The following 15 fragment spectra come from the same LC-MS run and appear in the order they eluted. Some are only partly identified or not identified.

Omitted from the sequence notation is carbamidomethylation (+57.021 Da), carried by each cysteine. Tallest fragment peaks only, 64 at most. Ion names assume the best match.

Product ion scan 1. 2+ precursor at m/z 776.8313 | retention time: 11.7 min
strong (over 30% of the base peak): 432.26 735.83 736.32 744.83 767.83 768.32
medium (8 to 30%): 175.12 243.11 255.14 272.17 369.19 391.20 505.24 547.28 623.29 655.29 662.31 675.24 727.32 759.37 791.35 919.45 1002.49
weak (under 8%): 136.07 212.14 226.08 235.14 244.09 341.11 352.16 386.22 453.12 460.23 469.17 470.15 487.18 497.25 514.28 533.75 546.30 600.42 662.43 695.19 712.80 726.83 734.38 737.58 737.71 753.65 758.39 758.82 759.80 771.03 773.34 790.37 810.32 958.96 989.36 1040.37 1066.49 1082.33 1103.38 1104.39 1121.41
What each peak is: {"175.12": "y1 +R", "432.26": "y4 +GSI", "547.28": "y5 +N[+0.9840]", "662.31": "y6 +D", "791.35": "y7 +E", "919.45": "y8 +K", "460.23": "y8++", "1066.49": "y9 +M[+15.9949]", "533.75": "y9++", "655.29": "y11++ +NE", "712.80": "y12++ +D", "244.09": "b2 +QD", "487.18": "b4 +NE", "1121.41": "b9", "773.34": "y7-H2O", "1002.49": "y9-CH4SO", "623.29": "y11-CH4SO++", "226.08": "b2-H2O", "341.11": "b3-NH3", "469.17": "b4-H2O", "470.15": "b4-NH3", "989.36": "b8-NH3", "1104.39": "b9-NH3", "744.83": "precursor-CH4SO++", "767.83": "precursor-H2O++", "768.32": "precursor-NH3++"}
Suggested sequence: QDNEM[+15.9949]KEDN[+0.9840]GSIR
Estimated confidence: 99%
Protein: AB hydrolase-1 domain-containing protein (KIW84_052192, A0A9D4WPN5)

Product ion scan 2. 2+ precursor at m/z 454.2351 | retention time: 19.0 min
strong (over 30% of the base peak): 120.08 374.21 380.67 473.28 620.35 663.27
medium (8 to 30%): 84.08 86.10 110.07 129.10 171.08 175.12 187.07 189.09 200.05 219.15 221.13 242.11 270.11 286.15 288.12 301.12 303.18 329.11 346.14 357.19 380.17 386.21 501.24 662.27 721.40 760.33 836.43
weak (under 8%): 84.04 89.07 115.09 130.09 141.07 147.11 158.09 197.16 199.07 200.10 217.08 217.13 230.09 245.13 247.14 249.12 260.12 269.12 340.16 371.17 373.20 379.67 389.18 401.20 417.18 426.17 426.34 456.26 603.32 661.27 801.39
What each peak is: {"175.12": "y1 +R", "303.18": "y2 +Q", "374.21": "y3 +A", "473.28": "y4 +V", "620.35": "y5 +F", "721.40": "y6 +T", "836.43": "y7 +N[+0.9840]", "187.07": "b2 +AN[+0.9840]", "288.12": "b3 +T", "158.09": "y1-NH3", "286.15": "y2-NH3", "357.19": "y3-NH3", "456.26": "y4-NH3", "603.32": "y5-NH3", "270.11": "b3-H2O", "417.18": "b4-H2O", "260.12": "a3", "189.09": "int N[+0.9840]T-CO", "199.07": "int N[+0.9840]T-H2O", "200.10": "int AQ", "217.08": "int N[+0.9840]T", "219.15": "int FV-CO", "221.13": "int TF-CO", "247.14": "int FV", "249.12": "int TF", "84.04": "imm Q-NH3", "120.08": "imm F"}
Suggested sequence: AN[+0.9840]TFVAQR
Estimated confidence: 99%

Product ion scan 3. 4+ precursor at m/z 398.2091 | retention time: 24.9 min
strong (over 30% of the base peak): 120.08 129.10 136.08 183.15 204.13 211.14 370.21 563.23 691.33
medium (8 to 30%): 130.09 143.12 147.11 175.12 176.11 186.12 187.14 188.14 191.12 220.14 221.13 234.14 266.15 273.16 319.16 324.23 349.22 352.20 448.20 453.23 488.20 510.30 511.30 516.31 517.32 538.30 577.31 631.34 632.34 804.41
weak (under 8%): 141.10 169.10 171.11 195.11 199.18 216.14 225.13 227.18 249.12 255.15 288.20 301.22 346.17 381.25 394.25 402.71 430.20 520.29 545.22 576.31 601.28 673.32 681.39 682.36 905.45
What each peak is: {"147.11": "y1 +K", "204.13": "y2 +G", "319.16": "y3 +D", "448.20": "y4 +Q[+0.9840]", "563.23": "y5 +D", "691.33": "y6 +K", "346.17": "y6++", "804.41": "y7 +L", "402.71": "y7++", "905.45": "y8 +T", "453.23": "y8++", "273.16": "b3 +GSK", "370.21": "b4 +P", "538.30": "b6 +PA", "129.10": "y1-H2O", "130.09": "y1-NH3", "186.12": "y2-H2O", "430.20": "y4-H2O", "545.22": "y5-H2O", "673.32": "y6-H2O", "255.15": "b3-H2O", "352.20": "b4-H2O", "520.29": "b6-H2O", "141.10": "int PA-CO", "169.10": "int PA", "188.14": "int SK-CO", "195.11": "int PP", "216.14": "int SK", "221.13": "int FT-CO", "249.12": "int FT", "266.15": "int PPA", "394.25": "int KPPA", "488.20": "int KDQ[+0.9840]D", "120.08": "imm F"}
Suggested sequence: GSKPPAFTLKDQ[+0.9840]DGK
Estimated confidence: 99%
Protein: Peroxiredoxin Q, chloroplastic (KIW84_040684, A0A9D5AKE0)

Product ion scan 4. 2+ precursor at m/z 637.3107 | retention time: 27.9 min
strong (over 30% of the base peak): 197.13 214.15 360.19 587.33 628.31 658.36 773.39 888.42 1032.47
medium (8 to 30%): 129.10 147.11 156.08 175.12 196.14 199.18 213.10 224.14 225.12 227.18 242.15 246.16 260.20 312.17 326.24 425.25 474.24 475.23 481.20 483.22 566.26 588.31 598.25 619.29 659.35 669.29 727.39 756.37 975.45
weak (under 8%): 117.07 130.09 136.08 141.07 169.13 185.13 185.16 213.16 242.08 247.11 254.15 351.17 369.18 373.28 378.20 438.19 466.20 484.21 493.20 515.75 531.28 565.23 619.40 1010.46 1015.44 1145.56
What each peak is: {"175.12": "y1 +R", "246.16": "y2 +A", "475.23": "y4 +N[+0.9840]N", "588.31": "y5 +L", "659.35": "y6 +A", "773.39": "y7 +N", "888.42": "y8 +D", "975.45": "y9 +S", "1032.47": "y10 +G", "1145.56": "y11 +L", "242.15": "b2 +QL", "756.37": "y7-NH3", "1015.44": "y10-NH3", "224.14": "b2-H2O", "225.12": "b2-NH3", "369.18": "b4-NH3", "483.22": "b5-H2O", "484.21": "b5-NH3", "598.25": "b6-NH3", "669.29": "b7-NH3", "1010.46": "b10-H2O", "214.15": "a2", "628.31": "precursor-H2O++", "185.13": "int AL"}
Suggested sequence: QLGSDNALN[+0.9840]NAR
Estimated confidence: 55%
Could also be: QLGSDNALNN[+0.9840]AR - 20%; QLGSDN[+0.9840]ALNNAR - 20%
Protein: Small ribosomal subunit protein uS5c (KIW84_072995, A0A9D4ZVY5)

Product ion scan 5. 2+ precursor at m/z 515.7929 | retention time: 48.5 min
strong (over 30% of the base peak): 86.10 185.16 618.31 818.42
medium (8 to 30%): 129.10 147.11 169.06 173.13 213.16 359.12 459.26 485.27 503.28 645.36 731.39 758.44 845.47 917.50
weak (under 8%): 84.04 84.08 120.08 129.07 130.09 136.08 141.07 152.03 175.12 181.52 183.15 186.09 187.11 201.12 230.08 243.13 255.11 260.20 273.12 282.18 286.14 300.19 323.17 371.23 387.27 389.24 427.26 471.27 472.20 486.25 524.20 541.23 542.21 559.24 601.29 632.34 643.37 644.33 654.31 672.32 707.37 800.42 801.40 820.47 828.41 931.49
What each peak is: {"147.11": "y1 +K", "260.20": "y2 +I", "389.24": "y3 +E", "503.28": "y4 +N", "618.31": "y5 +N[+0.9840]", "731.39": "y6 +L", "818.42": "y7 +S", "917.50": "y8 +V", "213.16": "b2 +LV", "300.19": "b3 +S", "129.10": "y1-H2O", "130.09": "y1-NH3", "371.23": "y3-H2O", "485.27": "y4-H2O", "486.25": "y4-NH3", "601.29": "y5-NH3", "800.42": "y7-H2O", "801.40": "y7-NH3", "282.18": "b3-H2O", "185.16": "a2", "173.13": "int SL-CO", "187.11": "int VS", "201.12": "int SL", "230.08": "int N[+0.9840]N", "243.13": "int EI", "359.12": "int N[+0.9840]NE", "472.20": "int LN[+0.9840]NE", "84.04": "imm E-H2O", "84.08": "imm K-NH3", "86.10": "imm L/I"}
Suggested sequence: LVSLN[+0.9840]NEIK
Estimated confidence: 99%

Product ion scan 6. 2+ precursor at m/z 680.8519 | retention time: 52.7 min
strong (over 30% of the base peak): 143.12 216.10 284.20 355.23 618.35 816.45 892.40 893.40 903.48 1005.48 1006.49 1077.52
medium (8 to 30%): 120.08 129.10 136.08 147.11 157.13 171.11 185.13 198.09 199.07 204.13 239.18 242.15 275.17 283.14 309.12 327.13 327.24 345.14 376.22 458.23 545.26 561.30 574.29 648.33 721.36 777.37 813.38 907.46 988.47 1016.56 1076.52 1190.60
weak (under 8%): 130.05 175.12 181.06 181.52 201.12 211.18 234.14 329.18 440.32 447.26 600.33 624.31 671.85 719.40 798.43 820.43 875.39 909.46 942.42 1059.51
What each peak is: no ion series assigned
Suggested sequence: no reliable match

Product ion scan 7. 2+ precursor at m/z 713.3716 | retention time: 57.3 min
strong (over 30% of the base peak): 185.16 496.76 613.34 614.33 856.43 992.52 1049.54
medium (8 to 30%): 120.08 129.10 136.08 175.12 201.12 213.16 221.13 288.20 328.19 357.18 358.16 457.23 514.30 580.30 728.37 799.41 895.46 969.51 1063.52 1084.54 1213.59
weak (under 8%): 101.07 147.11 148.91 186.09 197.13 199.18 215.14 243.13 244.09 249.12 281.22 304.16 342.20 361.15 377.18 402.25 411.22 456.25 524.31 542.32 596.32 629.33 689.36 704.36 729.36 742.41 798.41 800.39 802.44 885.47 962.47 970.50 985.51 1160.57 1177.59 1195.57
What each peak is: {"175.12": "y1 +R", "288.20": "y2 +I", "402.25": "y3 +N", "613.34": "y5 +PN", "728.37": "y6 +D", "799.41": "y7 +A", "856.43": "y8 +G", "969.51": "y9 +L", "1084.54": "y10 +N[+0.9840]", "1213.59": "y11 +E", "213.16": "b2 +VL", "342.20": "b3 +E", "457.23": "b4 +N[+0.9840]", "596.32": "y5-NH3", "1195.57": "y11-H2O", "185.16": "a2", "704.36": "precursor-H2O++", "215.14": "int LE-CO", "243.13": "int LE", "244.09": "int GAD", "357.18": "int N[+0.9840]LGA", "358.16": "int LEN[+0.9840]"}
Suggested sequence: VLEN[+0.9840]LGADPNNIR
Estimated confidence: 99%
Protein: Uncharacterized protein (KIW84_071019, A0A9D4VH92)

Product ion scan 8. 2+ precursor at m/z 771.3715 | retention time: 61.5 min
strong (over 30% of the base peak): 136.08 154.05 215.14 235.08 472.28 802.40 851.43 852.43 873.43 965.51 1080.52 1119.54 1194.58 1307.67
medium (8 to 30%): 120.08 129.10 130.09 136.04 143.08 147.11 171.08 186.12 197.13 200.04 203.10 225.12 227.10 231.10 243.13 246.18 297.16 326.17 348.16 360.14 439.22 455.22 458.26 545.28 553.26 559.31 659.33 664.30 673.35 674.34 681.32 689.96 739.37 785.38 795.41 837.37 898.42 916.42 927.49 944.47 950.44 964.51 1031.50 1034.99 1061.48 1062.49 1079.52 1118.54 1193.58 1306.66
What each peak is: no ion series assigned
Suggested sequence: none found

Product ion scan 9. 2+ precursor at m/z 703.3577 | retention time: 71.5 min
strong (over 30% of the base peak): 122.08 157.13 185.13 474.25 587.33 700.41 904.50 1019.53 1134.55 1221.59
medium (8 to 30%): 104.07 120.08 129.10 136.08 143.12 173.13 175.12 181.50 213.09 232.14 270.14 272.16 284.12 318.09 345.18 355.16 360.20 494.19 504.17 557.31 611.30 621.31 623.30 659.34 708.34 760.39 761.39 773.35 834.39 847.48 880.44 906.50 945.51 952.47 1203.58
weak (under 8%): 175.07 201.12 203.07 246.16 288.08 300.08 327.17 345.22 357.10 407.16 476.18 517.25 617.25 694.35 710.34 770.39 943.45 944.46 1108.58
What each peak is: {"175.12": "y1 +R", "246.16": "y2 +A", "360.20": "y3 +N", "474.25": "y4 +N", "587.33": "y5 +L", "700.41": "y6 +L", "847.48": "y7 +F", "904.50": "y8 +G", "1019.53": "y9 +D", "1134.55": "y10 +N[+0.9840]", "1221.59": "y11 +S", "611.30": "y11++", "185.13": "b2 +AL", "272.16": "b3 +S", "1203.58": "y11-H2O", "157.13": "a2", "694.35": "precursor-H2O++", "173.13": "int LS-CO", "175.07": "int SN[+0.9840]-CO", "201.12": "int LS", "203.07": "int SN[+0.9840]", "288.08": "int N[+0.9840]DG", "300.08": "int SN[+0.9840]D-H2O", "318.09": "int SN[+0.9840]D", "120.08": "imm F"}
Suggested sequence: ALSN[+0.9840]DGFLLNNAR
Estimated confidence: 99%

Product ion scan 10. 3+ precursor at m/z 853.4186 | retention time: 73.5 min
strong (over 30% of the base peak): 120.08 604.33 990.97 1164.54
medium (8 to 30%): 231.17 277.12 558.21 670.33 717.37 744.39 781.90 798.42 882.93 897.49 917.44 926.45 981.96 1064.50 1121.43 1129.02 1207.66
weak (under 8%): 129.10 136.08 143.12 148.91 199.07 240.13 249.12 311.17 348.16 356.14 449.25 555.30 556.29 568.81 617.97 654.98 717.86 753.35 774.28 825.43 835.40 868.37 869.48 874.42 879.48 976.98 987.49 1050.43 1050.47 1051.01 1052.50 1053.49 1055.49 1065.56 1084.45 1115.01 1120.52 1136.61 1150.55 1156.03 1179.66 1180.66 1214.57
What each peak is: {"231.17": "y2 +VI", "555.30": "b5", "670.33": "b6 +N[+0.9840]", "798.42": "b7 +K", "897.49": "b8 +V", "449.25": "b8++", "1136.61": "b11 +PAA", "568.81": "b11++", "1207.66": "b12 +A", "604.33": "b12++", "781.90": "b15++ +PEE", "882.93": "b17++ +SD", "926.45": "b18++ +S", "990.97": "b19++ +E", "1064.50": "b20++ +F", "1129.02": "b21++ +E", "1164.54": "b22++ +A", "1214.57": "y23-NH3++", "879.48": "b8-H2O", "874.42": "b17-NH3++", "917.44": "b18-H2O++", "981.96": "b19-H2O++", "1055.49": "b20-H2O++", "1156.03": "b22-NH3++", "1179.66": "a12", "240.13": "int PAA", "249.12": "int EF-CO", "277.12": "int EF", "311.17": "int PAAA", "348.16": "int FEA", "356.14": "int PEE", "558.21": "int PEESD", "120.08": "imm F", "1180.66": "a12 isotope"}
Suggested sequence: LRGNNN[+0.9840]KVPAAAPEESDSEFEAVI
Estimated confidence: 50%
Could also be: LRGNN[+0.9840]NKVPAAAPEESDSEFEAVI - 25%; LRGN[+0.9840]NNKVPAAAPEESDSEFEAVI - 20%
Protein: Uncharacterized protein (KIW84_040770, A0A9D5AKI6)

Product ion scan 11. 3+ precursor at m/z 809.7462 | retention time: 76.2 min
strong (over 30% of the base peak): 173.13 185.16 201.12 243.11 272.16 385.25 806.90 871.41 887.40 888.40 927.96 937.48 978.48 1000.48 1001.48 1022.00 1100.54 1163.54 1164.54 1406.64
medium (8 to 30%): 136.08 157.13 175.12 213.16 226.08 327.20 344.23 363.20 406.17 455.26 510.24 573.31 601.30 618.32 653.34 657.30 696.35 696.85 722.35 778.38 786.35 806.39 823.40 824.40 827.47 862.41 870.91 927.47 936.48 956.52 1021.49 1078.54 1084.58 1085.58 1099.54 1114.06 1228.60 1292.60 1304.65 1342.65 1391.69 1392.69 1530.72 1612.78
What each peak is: {"175.12": "y1 +R", "385.25": "y3 +PL", "827.47": "y7", "956.52": "y8 +E", "1084.58": "y10 +GA", "1304.65": "y12 +GY", "1391.69": "y13 +S", "696.35": "y13++", "806.39": "y15++ +GY", "870.91": "y16++ +E", "927.47": "y17++ +L", "201.12": "b2 +SL", "272.16": "b3 +A", "1342.65": "b13", "1021.49": "b20++", "173.13": "a2", "136.08": "imm Y", "696.85": "y13++ isotope", "806.90": "y15++ isotope", "871.41": "y16++ isotope", "1022.00": "b20++ isotope", "1085.58": "y10 isotope", "1392.69": "y13 isotope"}
Suggested sequence: SLALSTLEGYSGYGAEQGEKPLR selected as M+1
Estimated confidence: 99%
Protein: Aminotransferase class I/classII large domain-containing protein (KIW84_072703, A0A9D4ZXV3)

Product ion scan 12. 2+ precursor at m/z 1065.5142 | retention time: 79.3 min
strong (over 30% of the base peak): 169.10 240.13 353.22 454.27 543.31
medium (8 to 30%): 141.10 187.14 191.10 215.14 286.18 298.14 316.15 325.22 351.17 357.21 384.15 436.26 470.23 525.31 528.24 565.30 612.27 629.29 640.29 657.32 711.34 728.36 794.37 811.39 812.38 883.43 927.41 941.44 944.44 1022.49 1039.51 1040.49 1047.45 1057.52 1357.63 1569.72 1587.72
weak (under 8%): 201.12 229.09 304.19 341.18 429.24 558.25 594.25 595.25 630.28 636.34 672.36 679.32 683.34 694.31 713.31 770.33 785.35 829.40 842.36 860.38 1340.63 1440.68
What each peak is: {"191.10": "y2 +TA", "304.19": "y3 +L", "543.31": "y6 +PAA", "672.36": "y7 +E", "201.12": "b2 +VT", "316.15": "b3 +D", "429.24": "b4 +L", "657.32": "b6 +NN", "728.36": "b7 +A", "829.40": "b8 +T", "944.44": "b9 +D", "1057.52": "b10 +L", "1357.63": "b13 +NN[+0.9840]A", "1587.72": "b15 +TE", "286.18": "y3-H2O", "357.21": "y4-H2O", "525.31": "y6-H2O", "298.14": "b3-H2O", "640.29": "b6-NH3", "711.34": "b7-NH3", "811.39": "b8-H2O", "812.38": "b8-NH3", "927.41": "b9-NH3", "1039.51": "b10-H2O", "1040.49": "b10-NH3", "1440.68": "b14-H2O", "1569.72": "b15-H2O", "141.10": "int PA-CO", "169.10": "int PA", "187.14": "int LT-CO", "215.14": "int LT", "229.09": "int NN", "240.13": "int PAA", "353.22": "int PAAL", "454.27": "int PAALT"}
Suggested sequence: VTDLNNATDLNN[+0.9840]ATEPAALTA
Estimated confidence: 50%
Could also be: VTDLNNATDLN[+0.9840]NATEPAALTA - 45%
Protein: Biotin carboxylase (KIW84_070615, A0A9D4VGS8)

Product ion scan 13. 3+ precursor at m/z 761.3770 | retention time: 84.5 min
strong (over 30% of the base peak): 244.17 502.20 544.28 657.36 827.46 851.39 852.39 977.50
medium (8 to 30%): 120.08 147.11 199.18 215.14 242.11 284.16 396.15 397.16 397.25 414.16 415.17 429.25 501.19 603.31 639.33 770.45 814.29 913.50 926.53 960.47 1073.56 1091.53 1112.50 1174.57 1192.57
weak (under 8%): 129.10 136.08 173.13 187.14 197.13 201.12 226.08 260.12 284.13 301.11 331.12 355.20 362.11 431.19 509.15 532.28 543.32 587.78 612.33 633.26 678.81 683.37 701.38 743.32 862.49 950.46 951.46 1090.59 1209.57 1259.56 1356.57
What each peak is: {"147.11": "y1 +K", "244.17": "y2 +P", "429.25": "y4 +GQ", "544.28": "y5 +N[+0.9840]", "657.36": "y6 +L", "770.45": "y7 +I", "827.46": "y8 +G", "926.53": "y9 +V", "1073.56": "y10 +M[+15.9949]", "215.14": "b2 +LT", "543.32": "b5 +SLQ", "701.38": "b7 +SA", "1209.57": "b11", "1356.57": "b12 +M[+15.9949]", "129.10": "y1-H2O", "355.20": "y3-NH3", "197.13": "b2-H2O", "284.16": "b3-H2O", "397.25": "b4-H2O", "612.33": "b6-H2O", "683.37": "b7-H2O", "187.14": "a2", "173.13": "int SL-CO", "201.12": "int SL", "301.11": "int N[+0.9840]GQ", "362.11": "int SCN", "509.15": "int SCNM[+15.9949]", "120.08": "imm F"}
Suggested sequence: LTSLQSAFSCNM[+15.9949]VGILN[+0.9840]GQPK
Estimated confidence: 99%

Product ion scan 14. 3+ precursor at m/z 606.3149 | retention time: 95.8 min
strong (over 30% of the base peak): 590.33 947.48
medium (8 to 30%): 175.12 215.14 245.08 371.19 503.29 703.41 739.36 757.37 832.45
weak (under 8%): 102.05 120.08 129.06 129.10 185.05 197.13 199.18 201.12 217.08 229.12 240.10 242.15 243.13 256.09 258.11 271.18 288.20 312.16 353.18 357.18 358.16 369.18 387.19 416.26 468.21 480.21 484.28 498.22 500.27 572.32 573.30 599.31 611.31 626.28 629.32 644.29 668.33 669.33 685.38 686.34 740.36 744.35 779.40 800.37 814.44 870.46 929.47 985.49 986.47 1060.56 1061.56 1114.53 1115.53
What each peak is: {"175.12": "y1 +R", "288.20": "y2 +L", "416.26": "y3 +Q", "503.29": "y4 +S", "590.33": "y5 +S", "703.41": "y6 +I", "832.45": "y7 +E", "947.48": "y8 +D", "1060.56": "y9 +I", "243.13": "b2 +IE", "371.19": "b3 +Q", "484.28": "b4 +L", "599.31": "b5 +N[+0.9840]", "686.34": "b6 +S", "757.37": "b7 +A", "870.46": "b8 +I", "985.49": "b9 +D", "1114.53": "b10 +E", "271.18": "y2-NH3", "572.32": "y5-H2O", "573.30": "y5-NH3", "814.44": "y7-H2O", "929.47": "y8-H2O", "779.40": "y14-NH3++", "353.18": "b3-H2O", "668.33": "b6-H2O", "739.36": "b7-H2O", "215.14": "a2", "201.12": "int IS", "217.08": "int DE-CO", "229.12": "int LN[+0.9840]", "240.10": "int EQ-H2O", "242.15": "int QL", "245.08": "int DE", "258.11": "int EQ", "357.18": "int QLN[+0.9840]", "358.16": "int IDE", "387.19": "int LN[+0.9840]SA", "102.05": "imm E", "1061.56": "y9 isotope", "1115.53": "b10 isotope"}
Suggested sequence: IEQLN[+0.9840]SAIDEISSQLR
Estimated confidence: 99%

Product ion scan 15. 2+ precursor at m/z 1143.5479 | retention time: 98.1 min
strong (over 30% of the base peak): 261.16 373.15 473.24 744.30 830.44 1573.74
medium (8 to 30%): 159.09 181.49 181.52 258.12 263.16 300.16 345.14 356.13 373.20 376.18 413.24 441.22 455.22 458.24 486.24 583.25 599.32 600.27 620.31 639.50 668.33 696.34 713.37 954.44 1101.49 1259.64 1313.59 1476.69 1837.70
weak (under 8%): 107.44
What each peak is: {"261.16": "y2 +NK", "376.18": "y3 +N[+0.9840]", "473.24": "y4 +P", "620.31": "y5 +F", "830.44": "y7 +PI", "1259.64": "y11", "1476.69": "y13 +GC", "1573.74": "y14 +P", "258.12": "b2 +WA", "373.15": "b3 +D", "486.24": "b4 +I", "599.32": "b5 +L", "713.37": "b6 +N", "696.34": "b6-NH3", "458.24": "a4", "413.24": "int ADIL", "159.09": "imm W"}
Suggested sequence: WADILNPGCVNTDPIFPN[+0.9840]NK
Estimated confidence: 95%
Protein: Chlorophyll a-b binding protein, chloroplastic (lhaB, Q41038)

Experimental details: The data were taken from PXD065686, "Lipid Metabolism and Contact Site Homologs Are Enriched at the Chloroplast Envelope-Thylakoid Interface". Organism of origin: Lathyrus oleraceus. Pea chloroplasts were lysed, and membranes were separated on discontinuous then continuous sucrose gradients. Fractions were TCA-precipitated, gel-loaded and digested in-gel with trypsin. Peptides were run by nano-LC-MS/MS on a CSH C18 column with an Orbitrap Eclipse and searched with Mascot. Conditions of this sample: material: chloroplast membrane fraction; extract: sucrose gradient membrane fraction, in-gel tryptic digest. The proteins underwent trypsin digestion. The instrument in this experiment was Orbitrap Eclipse.